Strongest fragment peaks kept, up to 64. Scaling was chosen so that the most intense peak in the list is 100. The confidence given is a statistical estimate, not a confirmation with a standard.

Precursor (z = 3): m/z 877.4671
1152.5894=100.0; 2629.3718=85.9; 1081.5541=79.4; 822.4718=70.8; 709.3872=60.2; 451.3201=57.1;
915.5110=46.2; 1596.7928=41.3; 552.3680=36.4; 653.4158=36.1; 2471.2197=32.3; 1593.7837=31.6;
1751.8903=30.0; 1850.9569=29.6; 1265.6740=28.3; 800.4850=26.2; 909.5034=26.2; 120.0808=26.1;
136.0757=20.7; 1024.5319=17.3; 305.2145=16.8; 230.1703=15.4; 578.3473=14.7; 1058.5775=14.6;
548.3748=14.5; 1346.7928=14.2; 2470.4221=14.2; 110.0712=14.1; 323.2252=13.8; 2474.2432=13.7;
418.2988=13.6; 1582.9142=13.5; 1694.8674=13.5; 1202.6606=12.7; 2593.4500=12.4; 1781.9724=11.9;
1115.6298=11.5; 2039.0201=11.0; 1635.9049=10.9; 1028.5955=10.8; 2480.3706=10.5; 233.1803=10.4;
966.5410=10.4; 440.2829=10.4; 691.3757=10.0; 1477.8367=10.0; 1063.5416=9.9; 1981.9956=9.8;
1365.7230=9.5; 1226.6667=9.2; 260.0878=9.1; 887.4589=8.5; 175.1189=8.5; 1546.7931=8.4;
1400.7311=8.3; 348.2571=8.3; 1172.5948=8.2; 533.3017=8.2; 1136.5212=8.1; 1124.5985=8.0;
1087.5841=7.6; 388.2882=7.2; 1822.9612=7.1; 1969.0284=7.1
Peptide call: (+304.21)-TATMLSDGAIYSSIDFTTK(+304.21) [0.99]
Monoisotopic mass: 2629.3806 Da
Precursor error: -0.4 ppm
Explained intensity: 55%
Cleavages seen: 16 of 18
Neutral mass: 2629.379 Da
Residues whose order the peaks leave open: T1-T3
Ions assigned:
mz,ion
1152.5894,b9
1081.5541,b8
822.4718,b5
709.3872,b4
451.3201,y1
915.5110,y5
552.3680,y2
653.4158,y3
1265.6740,b10
800.4850,y4
909.5034,b6
120.0808,immonium F
136.0757,immonium Y
1024.5319,b7
305.2145,tag ion
578.3473,b3
1202.6606,y8
1115.6298,y7
1028.5955,y6
691.3757,b4-H2O
1063.5416,b8-H2O
1365.7230,y9
260.0878,internal SDG
1124.5985,a9

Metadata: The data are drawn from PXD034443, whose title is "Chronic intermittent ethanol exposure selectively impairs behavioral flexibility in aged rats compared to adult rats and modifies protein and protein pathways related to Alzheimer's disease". The sample material stems from Rattus norvegicus. Sample details: material: hippocampus; time: aged (70 weeks old at start); tmt mix: ethanol gavage and water gavage rats; fraction: 7. Cleavage enzyme: trypsin. Source instrument: Q Exactive HF.